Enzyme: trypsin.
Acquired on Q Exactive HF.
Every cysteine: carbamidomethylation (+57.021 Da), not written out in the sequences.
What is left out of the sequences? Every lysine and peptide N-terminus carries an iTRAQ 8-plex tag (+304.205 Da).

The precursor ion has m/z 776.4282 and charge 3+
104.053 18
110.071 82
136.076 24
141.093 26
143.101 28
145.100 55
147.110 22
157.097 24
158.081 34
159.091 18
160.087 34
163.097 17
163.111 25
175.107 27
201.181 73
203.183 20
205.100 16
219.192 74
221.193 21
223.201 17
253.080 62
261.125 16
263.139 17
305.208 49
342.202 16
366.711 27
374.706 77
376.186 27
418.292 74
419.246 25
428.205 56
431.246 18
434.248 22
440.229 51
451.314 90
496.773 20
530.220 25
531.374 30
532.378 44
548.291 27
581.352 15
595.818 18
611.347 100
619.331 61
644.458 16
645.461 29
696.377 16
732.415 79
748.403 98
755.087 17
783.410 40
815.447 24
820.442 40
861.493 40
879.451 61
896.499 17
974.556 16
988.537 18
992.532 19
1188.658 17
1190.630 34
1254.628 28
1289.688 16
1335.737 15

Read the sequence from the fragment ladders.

The neutral mass is 2326.263 Da for the 3+ precursor at m/z 776.4282.

y ladder, read from the C-terminal end, beginning with water plus a proton (19.018):
y1 451.314: +432.296 = K(+304.21)
y2 611.347: +160.033 = C(+57.02)
y3 748.403: +137.056 = H
y4 861.493: +113.090 = L/I
y? 1188.658: +327.165 = a gap, left open
y? 1335.737: +147.079 = F
From the end of the y ladder to the whole peptide (MH+): 991.53 = a gap, left open

b series, read from the N-terminus, starting from a proton (1.007):
b2 548.291: +547.284 = tentatively D + Q, or E + N, after taking off the terminal +304.21, order unknown
b3 619.331: +71.040 = A
b4 732.415: +113.084 = L/I
b5 879.451: +147.036 = M(+15.99)
b6 992.532: +113.081 = L/I
b8 1254.628: +262.096 = tentatively D + F, or M + M, order unknown

From b 1254.628, y 1188.658 and the neutral mass: 115.01 = D
From b 1254.628, y 861.493 and the neutral mass: 212.16 = tentatively L/I + V, order unknown

These steps get as far as {547.284}ALM[Oxidation]LFD{212.16}LHCK, leaving the gaps open. Leu and Ile weigh the same, so both are written L.

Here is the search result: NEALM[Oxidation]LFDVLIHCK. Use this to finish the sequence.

[iTRAQ8plex]-NE accounts for the 547.284 gap (calc. 547.291).
VL accounts for the 212.16 gap (calc. 212.152).
The peptide's calculated mass is 2326.264 Da.

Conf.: 99%
Identified fragments: y1 at 451.314 | y2 at 611.347 | y3 at 748.403 | y3(2+) at 374.706 | y4 at 861.493 | y4(2+) at 431.246 | y7 at 1188.658 | y8 at 1335.737 | b2 at 548.291 | b3 at 619.331 | b4 at 732.415 | b5 at 879.451 | b6 at 992.532 | b8 at 1254.628 | b5-CH4SO at 815.447 | b8-CH4SO at 1190.630 | b9-CH4SO at 1289.688 | precursor-CH4SO(3+) at 755.087 | int. LFD at 376.186 | imm. M at 104.053 | imm. H at 110.071 | whole tag at 305.208